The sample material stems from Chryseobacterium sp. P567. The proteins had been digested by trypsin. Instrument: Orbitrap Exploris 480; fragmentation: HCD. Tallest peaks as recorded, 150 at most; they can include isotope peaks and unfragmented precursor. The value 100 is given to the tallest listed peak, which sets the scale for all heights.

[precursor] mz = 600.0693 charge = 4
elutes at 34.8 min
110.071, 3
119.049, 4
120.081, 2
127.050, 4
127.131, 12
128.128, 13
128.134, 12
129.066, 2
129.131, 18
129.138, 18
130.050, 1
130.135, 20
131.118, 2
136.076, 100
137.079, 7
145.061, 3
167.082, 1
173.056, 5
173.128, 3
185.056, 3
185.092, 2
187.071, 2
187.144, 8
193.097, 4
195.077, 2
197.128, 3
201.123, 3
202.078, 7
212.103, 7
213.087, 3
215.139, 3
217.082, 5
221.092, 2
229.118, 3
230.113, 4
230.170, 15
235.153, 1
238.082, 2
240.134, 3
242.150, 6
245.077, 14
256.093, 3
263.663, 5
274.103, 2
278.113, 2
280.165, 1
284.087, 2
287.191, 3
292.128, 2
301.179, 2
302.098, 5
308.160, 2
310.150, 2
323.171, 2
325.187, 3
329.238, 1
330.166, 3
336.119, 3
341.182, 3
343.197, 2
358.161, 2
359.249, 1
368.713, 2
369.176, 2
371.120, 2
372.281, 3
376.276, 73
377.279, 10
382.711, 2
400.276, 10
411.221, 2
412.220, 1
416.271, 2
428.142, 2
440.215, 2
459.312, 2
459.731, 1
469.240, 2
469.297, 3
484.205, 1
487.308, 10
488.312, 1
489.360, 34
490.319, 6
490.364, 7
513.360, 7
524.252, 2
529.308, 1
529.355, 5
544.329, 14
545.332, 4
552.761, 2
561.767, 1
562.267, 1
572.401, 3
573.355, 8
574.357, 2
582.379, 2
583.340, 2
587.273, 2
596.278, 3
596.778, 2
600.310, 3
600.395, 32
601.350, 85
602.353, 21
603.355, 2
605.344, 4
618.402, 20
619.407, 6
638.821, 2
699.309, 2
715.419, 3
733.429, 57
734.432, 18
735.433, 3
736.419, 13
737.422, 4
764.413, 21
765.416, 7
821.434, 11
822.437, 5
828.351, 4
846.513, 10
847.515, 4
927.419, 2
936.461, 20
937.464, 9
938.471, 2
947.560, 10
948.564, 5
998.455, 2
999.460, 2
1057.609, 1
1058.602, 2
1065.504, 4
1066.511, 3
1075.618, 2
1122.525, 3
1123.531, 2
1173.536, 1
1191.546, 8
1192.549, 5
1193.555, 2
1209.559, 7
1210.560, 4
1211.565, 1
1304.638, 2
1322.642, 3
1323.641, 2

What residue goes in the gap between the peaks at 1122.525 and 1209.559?
The difference is 87.034, which corresponds to serine (S), residue mass 87.032.

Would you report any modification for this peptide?
Yes, as follows: a TMT 6/10/11-plex tag on the N-terminus and a TMT 6/10/11-plex tag on K19.

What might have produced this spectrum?
(+229.16)-GLSGGYGDEGSLQTIDEIK(+229.16)
Estimated confidence: near certain

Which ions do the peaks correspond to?
376.28: y1, 489.36: y2, 618.40: y3, 733.43: y4, 846.51: y5, 947.56: y6, 1075.62: y7, 287.19: b1, 400.28: b2, 487.31: b3, 544.33: b4, 764.41: b6, 821.43: b7, 936.46: b8, 1065.50: b9, 1122.53: b10, 1209.56: b11, 1322.64: b12, 359.25: y1-NH3, 600.40: y3-H2O, 715.42: y4-H2O, 1057.61: y7-H2O, 1058.60: y7-NH3, 529.31: y7-H2O++, 469.30: b3-H2O, 583.34: b5-H2O, 1191.55: b11-H2O, 1304.64: b12-H2O, 372.28: a2, 459.31: a3, 736.42: a6, 127.05: int SG-H2O, 145.06: int SG, 173.06: int GD, 173.13: int LS-CO, 187.07: int EG, 187.14: int TI-CO, 193.10: int GY-CO, 197.13: int TI-H2O, 201.12: int LS, 212.10: int QT-H2O, 215.14: int TI, 217.08: int DE-CO, 221.09: int GY, 229.12: int ID, 230.11: int QT, 242.15: int LQ, 245.08: int DE, 256.09: int EGS-H2O, 274.10: int EGS, 278.11: int GGY, 284.09: int GDE-H2O, 302.10: int GDE, 325.19: int LQT-H2O, 330.17: int TID, 336.12: int YGD, 343.20: int LQT, 358.16: int IDE, 136.08: imm. Y, 230.17: intact tag, 127.13: tag reporter, 128.13: tag reporter, 128.13: tag reporter, 129.13: tag reporter, 129.14: tag reporter, 130.14: tag reporter, 137.08: imm. Y isotope, 377.28: y1 isotope, 488.31: b3 isotope, 490.36: y2 isotope, 545.33: b4 isotope, 619.41: y3 isotope, 734.43: y4 isotope, 735.43: y4 2nd isotope, 737.42: a6 isotope, 765.42: b6 isotope, 822.44: b7 isotope, 847.52: y5 isotope, 937.46: b8 isotope, 938.47: b8 2nd isotope, 948.56: y6 isotope, 1066.51: b9 isotope, 1123.53: b10 isotope, 1192.55: b11-H2O isotope, 1193.56: b11-H2O 2nd isotope, 1210.56: b11 isotope, 1211.57: b11 2nd isotope, 1323.64: b12 isotope